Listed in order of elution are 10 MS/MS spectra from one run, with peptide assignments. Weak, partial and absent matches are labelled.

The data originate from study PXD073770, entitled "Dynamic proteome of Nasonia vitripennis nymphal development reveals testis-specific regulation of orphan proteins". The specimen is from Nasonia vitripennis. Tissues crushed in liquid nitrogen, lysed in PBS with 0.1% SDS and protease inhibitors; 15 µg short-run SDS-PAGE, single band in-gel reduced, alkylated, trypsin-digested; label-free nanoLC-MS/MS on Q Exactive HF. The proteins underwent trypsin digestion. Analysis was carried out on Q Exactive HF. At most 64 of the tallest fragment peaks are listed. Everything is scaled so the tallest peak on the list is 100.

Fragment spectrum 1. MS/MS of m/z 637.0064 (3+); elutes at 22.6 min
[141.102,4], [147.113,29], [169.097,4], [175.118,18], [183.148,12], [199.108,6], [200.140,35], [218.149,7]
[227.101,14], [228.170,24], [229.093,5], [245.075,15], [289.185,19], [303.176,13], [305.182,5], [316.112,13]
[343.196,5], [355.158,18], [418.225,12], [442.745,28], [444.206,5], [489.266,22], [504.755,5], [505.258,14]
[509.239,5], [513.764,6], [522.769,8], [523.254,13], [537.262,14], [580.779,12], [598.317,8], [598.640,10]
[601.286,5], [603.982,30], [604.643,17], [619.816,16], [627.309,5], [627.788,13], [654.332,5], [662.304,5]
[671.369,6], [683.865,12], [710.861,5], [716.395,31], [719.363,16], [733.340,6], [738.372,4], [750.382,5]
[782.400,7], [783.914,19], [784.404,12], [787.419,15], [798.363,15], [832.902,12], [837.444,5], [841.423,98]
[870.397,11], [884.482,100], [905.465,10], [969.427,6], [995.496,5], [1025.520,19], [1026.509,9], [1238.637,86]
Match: VKDEAKPEQPANIAEAAK (confidence 99%)
Peaks accounted for: 147.113 [y1], 218.149 [y2], 289.185 [y3], 418.225 [y4], 489.266 [y5], 716.395 [y7], 787.419 [y8], 884.482 [y9], 442.745 [y9^2], 1238.637 [y12], 619.816 [y12^2], 683.865 [y13^2], 783.914 [y15^2], 841.423 [y16^2], 905.465 [y17^2], 603.982 [y17^3], 228.170 [b2], 343.196 [b3], 671.369 [b6], 1025.520 [b9], 654.332 [b12^2], 710.861 [b13^2], 200.140 [y2-H2O], 995.496 [y10-NH3], 832.902 [y16-NH3^2], 504.755 [b9-NH3^2], 141.102 [internal PA-CO], 169.097 [internal PA], 199.108 [internal PE-CO], 227.101 [internal PE], 245.075 [internal DE], 316.112 [internal DEA], 355.158 [internal PEQ], 444.206 [internal KDEA]

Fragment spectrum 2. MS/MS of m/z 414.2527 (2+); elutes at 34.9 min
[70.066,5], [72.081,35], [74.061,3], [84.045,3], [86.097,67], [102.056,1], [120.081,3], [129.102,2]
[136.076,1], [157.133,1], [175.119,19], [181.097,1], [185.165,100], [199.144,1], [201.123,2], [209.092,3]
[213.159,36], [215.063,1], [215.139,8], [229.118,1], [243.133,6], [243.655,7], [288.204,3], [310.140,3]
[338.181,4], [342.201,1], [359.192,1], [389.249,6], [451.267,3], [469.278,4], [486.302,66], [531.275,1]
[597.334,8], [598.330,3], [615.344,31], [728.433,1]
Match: VLQ(deam)KNPK (confidence 80%)
Peaks accounted for: 486.302 [y4], 243.655 [y4^2], 615.344 [y5], 728.433 [y6], 213.159 [b2], 342.201 [b3], 129.102 [y1-H2O], 469.278 [y4-NH3], 185.165 [a2], 215.139 [internal LQ(deam)-CO], 243.133 [internal LQ(deam)], 70.066 [Imm-P], 72.081 [Imm-V], 86.097 [Imm-L/I]

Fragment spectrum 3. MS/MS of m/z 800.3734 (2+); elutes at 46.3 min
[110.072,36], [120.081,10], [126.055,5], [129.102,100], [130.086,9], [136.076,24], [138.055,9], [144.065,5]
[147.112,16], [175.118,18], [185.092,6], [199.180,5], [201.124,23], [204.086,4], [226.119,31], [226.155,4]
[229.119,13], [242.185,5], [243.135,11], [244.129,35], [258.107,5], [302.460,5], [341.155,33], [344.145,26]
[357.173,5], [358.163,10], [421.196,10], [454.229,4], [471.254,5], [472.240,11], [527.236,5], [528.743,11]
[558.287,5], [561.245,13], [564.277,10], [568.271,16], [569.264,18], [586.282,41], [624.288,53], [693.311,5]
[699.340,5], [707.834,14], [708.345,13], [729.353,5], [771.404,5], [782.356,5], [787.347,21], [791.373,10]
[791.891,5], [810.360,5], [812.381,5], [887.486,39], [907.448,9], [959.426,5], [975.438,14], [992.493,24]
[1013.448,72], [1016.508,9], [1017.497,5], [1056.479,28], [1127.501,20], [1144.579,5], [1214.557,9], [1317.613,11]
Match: DLDKNPEYPWHGQ isolated at M+1 (confidence 99%)
Peaks accounted for: 341.155 [y3], 527.236 [y4], 624.288 [y5], 787.347 [y6], 1013.448 [y8], 1127.501 [y9], 229.119 [b2], 344.145 [b3], 472.240 [b4], 586.282 [b5], 812.381 [b7], 975.438 [b8], 454.229 [b4-H2O], 568.271 [b5-H2O], 569.264 [b5-NH3], 201.124 [a2], 558.287 [a5], 244.129 [internal DK], 421.196 [internal PWH], 471.254 [internal LDKN], 810.360 [internal PEYPWH], 110.072 [Imm-H], 136.076 [Imm-Y]

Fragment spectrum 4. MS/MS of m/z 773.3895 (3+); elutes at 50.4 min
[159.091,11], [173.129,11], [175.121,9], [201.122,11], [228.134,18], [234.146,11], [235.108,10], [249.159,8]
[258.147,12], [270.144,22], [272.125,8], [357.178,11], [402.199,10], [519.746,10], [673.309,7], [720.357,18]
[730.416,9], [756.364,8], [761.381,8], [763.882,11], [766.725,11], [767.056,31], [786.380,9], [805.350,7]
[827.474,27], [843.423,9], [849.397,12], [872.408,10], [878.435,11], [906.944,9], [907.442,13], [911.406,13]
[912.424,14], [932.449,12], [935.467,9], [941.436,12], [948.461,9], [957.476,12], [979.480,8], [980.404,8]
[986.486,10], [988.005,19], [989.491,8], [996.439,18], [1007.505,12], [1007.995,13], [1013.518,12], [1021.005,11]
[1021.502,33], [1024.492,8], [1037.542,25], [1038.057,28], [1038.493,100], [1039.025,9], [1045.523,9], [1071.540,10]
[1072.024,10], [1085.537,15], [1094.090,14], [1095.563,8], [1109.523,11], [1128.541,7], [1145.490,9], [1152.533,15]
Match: RLC(cam)QENAWLRDELAGTQQK isolated at M+2 (confidence 90%)
Peaks accounted for: 989.491 [y9], 872.408 [b7], 786.380 [b12^2], 878.435 [b14^2], 906.944 [b15^2], 957.476 [b16^2], 1021.502 [b17^2], 1085.537 [b18^2], 258.147 [y2-NH3], 935.467 [y16-NH3^2], 1071.540 [y18-H2O^2], 1072.024 [y18-NH3^2], 948.461 [b16-H2O^2], 766.725 [parent-H2O^3], 767.056 [parent-NH3^3], 159.091 [Imm-W], 907.442 [b15^2 isotope]

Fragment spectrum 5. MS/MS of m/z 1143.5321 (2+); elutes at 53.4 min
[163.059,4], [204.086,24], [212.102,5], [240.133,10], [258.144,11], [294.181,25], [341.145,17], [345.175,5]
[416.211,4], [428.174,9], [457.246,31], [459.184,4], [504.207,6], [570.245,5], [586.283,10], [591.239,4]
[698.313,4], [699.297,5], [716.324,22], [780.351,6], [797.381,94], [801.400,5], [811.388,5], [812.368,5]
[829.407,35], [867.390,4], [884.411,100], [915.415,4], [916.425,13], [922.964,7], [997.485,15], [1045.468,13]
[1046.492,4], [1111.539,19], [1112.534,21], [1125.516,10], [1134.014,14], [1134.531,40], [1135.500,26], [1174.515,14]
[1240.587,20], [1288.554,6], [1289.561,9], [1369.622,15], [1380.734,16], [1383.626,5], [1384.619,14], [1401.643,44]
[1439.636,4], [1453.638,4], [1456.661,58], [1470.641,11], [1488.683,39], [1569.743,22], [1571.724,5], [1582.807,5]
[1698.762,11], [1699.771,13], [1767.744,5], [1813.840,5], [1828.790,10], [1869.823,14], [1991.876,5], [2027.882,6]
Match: KESAGNEISEENISPNEYFK isolated at M+1 (confidence 99%)
Peaks accounted for: 294.181 [y2], 457.246 [y3], 586.283 [y4], 797.381 [y6], 884.411 [y7], 997.485 [y8], 1111.539 [y9], 1240.587 [y10], 1369.622 [y11], 1456.661 [y12], 1569.743 [y13], 1698.762 [y14], 1869.823 [y16], 2027.882 [y18], 258.144 [b2], 345.175 [b3], 416.211 [b4], 716.324 [b7], 829.407 [b8], 916.425 [b9], 1045.468 [b10], 1174.515 [b11], 1288.554 [b12], 1401.643 [b13], 1488.683 [b14], 1699.771 [b16], 1828.790 [b17], 1991.876 [b18], 780.351 [y6-NH3], 867.390 [y7-NH3], 1439.636 [y12-NH3], 240.133 [b2-H2O], 570.245 [b6-NH3], 698.313 [b7-H2O], 699.297 [b7-NH3], 811.388 [b8-H2O], 812.368 [b8-NH3], 1383.626 [b13-H2O], 1384.619 [b13-NH3], 1470.641 [b14-H2O], 1134.014 [parent-H2O^2], 1134.531 [parent-NH3^2], 212.102 [internal PN], 341.145 [internal PNE], 428.174 [internal SPNE], 504.207 [internal PNEY], 1112.534 [y9 isotope], 1289.561 [b12 isotope]

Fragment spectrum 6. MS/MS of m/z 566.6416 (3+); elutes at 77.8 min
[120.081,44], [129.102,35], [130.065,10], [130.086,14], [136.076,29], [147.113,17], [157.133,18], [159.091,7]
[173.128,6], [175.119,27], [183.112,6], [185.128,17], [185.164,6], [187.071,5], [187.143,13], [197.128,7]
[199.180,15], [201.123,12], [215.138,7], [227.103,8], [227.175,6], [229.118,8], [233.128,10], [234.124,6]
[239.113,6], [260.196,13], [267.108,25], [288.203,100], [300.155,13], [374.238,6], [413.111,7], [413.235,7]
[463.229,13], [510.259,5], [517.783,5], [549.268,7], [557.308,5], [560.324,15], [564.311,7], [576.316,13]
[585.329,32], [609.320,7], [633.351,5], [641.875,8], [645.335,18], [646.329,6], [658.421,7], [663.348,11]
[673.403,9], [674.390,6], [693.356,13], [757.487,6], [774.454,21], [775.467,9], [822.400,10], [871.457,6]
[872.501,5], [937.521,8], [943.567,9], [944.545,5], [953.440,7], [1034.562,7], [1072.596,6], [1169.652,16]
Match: HEPVLSPYTLWNLK isolated at M+1 (confidence 99%)
Peaks accounted for: 147.113 [y1], 260.196 [y2], 374.238 [y3], 560.324 [y4], 673.403 [y5], 774.454 [y6], 937.521 [y7], 1034.562 [y8], 517.783 [y8^2], 267.108 [b2], 463.229 [b4], 576.316 [b5], 663.348 [b6], 129.102 [y1-H2O], 130.086 [y1-NH3], 609.320 [y10-NH3^2], 645.335 [b6-H2O], 239.113 [a2], 136.076 [Imm-Y], 159.091 [Imm-W]

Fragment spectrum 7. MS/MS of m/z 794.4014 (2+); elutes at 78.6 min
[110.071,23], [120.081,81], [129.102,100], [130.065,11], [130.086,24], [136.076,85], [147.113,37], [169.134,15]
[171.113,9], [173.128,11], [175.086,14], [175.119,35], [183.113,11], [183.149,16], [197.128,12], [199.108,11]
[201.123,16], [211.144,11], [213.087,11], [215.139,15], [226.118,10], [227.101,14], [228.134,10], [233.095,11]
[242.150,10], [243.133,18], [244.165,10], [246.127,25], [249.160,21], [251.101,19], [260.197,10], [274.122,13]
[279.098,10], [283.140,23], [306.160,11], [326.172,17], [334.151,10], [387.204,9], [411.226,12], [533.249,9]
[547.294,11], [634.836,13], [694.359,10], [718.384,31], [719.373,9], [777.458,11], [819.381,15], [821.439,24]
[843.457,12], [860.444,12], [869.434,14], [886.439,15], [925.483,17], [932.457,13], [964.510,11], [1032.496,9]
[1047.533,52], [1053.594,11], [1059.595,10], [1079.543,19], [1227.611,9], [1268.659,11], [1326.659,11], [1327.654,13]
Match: KTMFDFVPTEMIK isolated at M+1 (confidence 75%)
Peaks accounted for: 147.113 [y1], 260.197 [y2], 718.384 [y6], 964.510 [y8], 1079.543 [y9], 869.434 [b7], 129.102 [y1-H2O], 130.086 [y1-NH3], 120.081 [Imm-F]

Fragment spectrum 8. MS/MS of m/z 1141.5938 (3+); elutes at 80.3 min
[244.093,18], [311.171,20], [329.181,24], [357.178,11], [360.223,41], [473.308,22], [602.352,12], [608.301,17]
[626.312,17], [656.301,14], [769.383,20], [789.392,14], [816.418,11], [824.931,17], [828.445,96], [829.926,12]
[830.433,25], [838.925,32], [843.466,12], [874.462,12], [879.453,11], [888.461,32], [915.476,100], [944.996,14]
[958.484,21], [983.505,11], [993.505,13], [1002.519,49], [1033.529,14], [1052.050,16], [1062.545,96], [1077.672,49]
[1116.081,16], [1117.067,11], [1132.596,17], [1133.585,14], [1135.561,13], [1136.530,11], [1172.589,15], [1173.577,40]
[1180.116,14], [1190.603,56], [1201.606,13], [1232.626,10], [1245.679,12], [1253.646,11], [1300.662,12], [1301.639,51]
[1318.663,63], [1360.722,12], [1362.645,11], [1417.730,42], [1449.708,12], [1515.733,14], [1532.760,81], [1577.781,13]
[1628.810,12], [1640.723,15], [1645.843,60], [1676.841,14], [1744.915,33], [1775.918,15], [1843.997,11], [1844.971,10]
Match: EGGISTVKADKDTFQVVLDVQQFSPEEINVK isolated at M+2 (confidence 98%)
Peaks accounted for: 360.223 [y3], 473.308 [y4], 602.352 [y5], 828.445 [y7], 915.476 [y8], 1062.545 [y9], 1190.603 [y10], 1318.663 [y11], 1417.730 [y12], 1532.760 [y13], 1645.843 [y14], 1744.915 [y15], 244.093 [b3], 357.178 [b4], 958.484 [b10], 1201.606 [b12], 1449.708 [b14], 1577.781 [b15], 789.392 [b15^2], 1676.841 [b16], 838.925 [b16^2], 1775.918 [b17], 888.461 [b17^2], 944.996 [b18^2], 1002.519 [b19^2], 1052.050 [b20^2], 1116.081 [b21^2], 1180.116 [b22^2], 1253.646 [b23^2], 1172.589 [y10-H2O], 1173.577 [y10-NH3], 1300.662 [y11-H2O], 1301.639 [y11-NH3], 1515.733 [y13-NH3], 1628.810 [y14-NH3], 626.312 [b7-H2O], 829.926 [b16-H2O^2], 879.453 [b17-H2O^2], 993.505 [b19-H2O^2], 329.181 [a4], 830.433 [b16-H2O^2 isotope]

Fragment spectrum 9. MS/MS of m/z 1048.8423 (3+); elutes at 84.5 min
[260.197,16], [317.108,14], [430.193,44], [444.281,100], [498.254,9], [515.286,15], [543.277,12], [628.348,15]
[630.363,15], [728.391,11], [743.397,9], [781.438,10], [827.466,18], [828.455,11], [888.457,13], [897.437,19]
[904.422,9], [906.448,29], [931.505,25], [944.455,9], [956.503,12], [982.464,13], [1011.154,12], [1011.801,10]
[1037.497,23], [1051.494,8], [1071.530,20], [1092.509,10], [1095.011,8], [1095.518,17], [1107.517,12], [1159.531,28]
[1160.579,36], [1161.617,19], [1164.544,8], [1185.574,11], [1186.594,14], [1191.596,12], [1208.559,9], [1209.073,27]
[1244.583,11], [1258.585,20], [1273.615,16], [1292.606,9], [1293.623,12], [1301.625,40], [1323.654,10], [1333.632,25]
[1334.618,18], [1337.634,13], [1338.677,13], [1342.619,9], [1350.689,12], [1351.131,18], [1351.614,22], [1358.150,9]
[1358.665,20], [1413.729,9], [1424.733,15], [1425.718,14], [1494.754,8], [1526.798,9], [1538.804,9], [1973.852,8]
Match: LSNDLGKVEDFDW(ox)DRPFYPGFWPSLK (confidence 35%)
Peaks accounted for: 260.197 [y2], 444.281 [y4], 630.363 [y5], 931.505 [y8], 1338.677 [y11], 906.448 [y14^2], 1037.497 [y16^2], 1095.011 [y17^2], 1159.531 [y18^2], 1209.073 [y19^2], 1301.625 [y21^2], 1358.150 [y22^2], 1011.154 [y25^3], 430.193 [b4], 543.277 [b5], 728.391 [b7], 827.466 [b8], 956.503 [b9], 1071.530 [b10], 1333.632 [b12], 1107.517 [b18^2], 1351.131 [b22^2], 897.437 [y14-H2O^2], 1292.606 [y21-H2O^2], 1342.619 [b22-NH3^2], 515.286 [a5], 317.108 [internal SND], 1095.518 [y17^2 isotope]

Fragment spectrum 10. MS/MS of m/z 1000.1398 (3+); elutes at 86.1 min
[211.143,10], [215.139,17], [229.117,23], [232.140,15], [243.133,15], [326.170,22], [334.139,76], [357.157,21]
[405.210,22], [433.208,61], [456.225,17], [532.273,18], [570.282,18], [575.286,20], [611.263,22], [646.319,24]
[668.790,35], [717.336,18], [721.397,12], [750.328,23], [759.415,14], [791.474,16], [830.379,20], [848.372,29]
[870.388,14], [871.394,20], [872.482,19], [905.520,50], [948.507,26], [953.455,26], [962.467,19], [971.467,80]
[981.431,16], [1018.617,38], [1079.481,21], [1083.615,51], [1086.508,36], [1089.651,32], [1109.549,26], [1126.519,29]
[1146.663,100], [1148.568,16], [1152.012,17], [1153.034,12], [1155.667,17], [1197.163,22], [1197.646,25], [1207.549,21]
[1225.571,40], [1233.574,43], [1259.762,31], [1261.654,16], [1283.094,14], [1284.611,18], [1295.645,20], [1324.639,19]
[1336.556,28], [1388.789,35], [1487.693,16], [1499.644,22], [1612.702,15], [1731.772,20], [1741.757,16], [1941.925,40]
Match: GFEVVYMTEPIDEYVVQQMKEYDGK isolated at M+1 (confidence 99%)
Peaks accounted for: 611.263 [y5], 870.388 [y7], 1126.519 [y9], 1225.571 [y10], 1324.639 [y11], 1487.693 [y12], 1731.772 [y14], 1941.925 [y16], 971.467 [y16^2], 1086.508 [y18^2], 1152.012 [y19^2], 1233.574 [y20^2], 1283.094 [y21^2], 334.139 [b3], 433.208 [b4], 532.273 [b5], 981.431 [y8-NH3], 1207.549 [y10-H2O], 962.467 [y16-H2O^2], 405.210 [a4], 326.170 [internal PID], 871.394 [y7 isotope]